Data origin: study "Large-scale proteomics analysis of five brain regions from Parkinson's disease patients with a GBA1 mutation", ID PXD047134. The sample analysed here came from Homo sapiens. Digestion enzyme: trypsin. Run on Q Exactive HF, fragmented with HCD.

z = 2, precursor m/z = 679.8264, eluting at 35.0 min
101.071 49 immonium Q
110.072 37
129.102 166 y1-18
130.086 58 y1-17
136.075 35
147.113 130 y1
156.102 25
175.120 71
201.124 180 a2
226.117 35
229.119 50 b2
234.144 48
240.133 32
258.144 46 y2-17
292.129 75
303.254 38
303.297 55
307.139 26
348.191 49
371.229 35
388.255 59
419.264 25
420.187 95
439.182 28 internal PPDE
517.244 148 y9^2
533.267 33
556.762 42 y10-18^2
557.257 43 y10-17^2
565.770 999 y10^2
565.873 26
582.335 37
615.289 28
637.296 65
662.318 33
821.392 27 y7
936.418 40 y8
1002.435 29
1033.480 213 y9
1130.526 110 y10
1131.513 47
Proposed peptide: DIPPDETQSTQK
P(correct): 0.90
Other candidates: -
Elemental formula: C56H91N15O24
Monoisotopic mass: 1357.6361 Da
Mass error: +1.6 ppm
Bonds covered: 5 of 11
From protein: Ankyrin-2 (ANK2, Q01484)
Organism: Homo sapiens
Neutral mass: 1357.638 Da